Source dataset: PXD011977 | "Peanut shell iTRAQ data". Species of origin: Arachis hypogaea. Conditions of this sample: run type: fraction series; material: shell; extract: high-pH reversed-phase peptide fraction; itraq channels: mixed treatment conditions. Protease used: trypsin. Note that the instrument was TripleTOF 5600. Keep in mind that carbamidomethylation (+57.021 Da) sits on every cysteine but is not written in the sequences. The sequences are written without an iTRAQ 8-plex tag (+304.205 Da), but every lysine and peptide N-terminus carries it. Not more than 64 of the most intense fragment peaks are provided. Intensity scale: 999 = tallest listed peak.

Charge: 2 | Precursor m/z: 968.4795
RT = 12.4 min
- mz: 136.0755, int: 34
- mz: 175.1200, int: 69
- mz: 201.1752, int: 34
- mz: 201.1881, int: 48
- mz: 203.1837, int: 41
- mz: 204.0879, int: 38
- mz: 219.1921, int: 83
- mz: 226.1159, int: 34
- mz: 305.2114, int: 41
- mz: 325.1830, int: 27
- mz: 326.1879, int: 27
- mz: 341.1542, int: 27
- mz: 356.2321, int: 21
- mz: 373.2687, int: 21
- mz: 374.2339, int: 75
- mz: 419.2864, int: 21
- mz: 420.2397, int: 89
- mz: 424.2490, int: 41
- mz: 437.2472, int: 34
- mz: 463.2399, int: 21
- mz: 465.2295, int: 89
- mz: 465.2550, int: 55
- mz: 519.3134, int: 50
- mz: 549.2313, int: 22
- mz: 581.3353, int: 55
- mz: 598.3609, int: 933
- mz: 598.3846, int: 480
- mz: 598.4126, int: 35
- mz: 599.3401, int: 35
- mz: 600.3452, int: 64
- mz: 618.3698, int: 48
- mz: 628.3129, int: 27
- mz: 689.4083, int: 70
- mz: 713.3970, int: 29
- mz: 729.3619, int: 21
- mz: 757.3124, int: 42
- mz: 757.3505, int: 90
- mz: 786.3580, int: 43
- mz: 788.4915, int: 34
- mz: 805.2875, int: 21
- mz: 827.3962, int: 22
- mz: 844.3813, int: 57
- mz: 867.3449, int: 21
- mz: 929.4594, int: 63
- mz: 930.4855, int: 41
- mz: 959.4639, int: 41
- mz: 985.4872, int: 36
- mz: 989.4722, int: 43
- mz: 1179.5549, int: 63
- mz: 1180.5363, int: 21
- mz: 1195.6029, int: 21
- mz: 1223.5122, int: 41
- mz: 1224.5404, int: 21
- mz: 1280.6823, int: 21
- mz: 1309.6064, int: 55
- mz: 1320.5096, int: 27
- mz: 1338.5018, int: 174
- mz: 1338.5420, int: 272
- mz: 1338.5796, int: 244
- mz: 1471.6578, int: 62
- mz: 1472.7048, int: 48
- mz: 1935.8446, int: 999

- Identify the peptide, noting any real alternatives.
  CYESYSEDPQVVR
Probability correct: 0.99
Runners-up: none in contention

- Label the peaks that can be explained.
  136.0755 imm Y, 175.1200 y1, 305.2114 whole tag, 325.1830 int. PQV, 356.2321 y3-NH3, 437.2472 a1, 465.2295 y8++, 581.3353 y5-NH3, 598.3609 y5, 628.3129 b2, 713.3970 y6, 729.3619 a3, 757.3505 b3, 844.3813 b4, 929.4594 y8, 959.4639 parent-H2O++, 1179.5549 y10, 1223.5122 b7, 1320.5096 b8-H2O, 1338.5420 b8, 1471.6578 y12

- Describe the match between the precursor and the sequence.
  By calculation the m/z is 968.4566, which means an error of +23.6 ppm.

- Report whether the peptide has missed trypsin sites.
  There are none.

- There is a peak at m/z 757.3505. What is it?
  It is b3 at m/z 757.3505: the first 3 residues (CYE), charge 1+.

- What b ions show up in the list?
  b2, b3, b4, b7 and b8.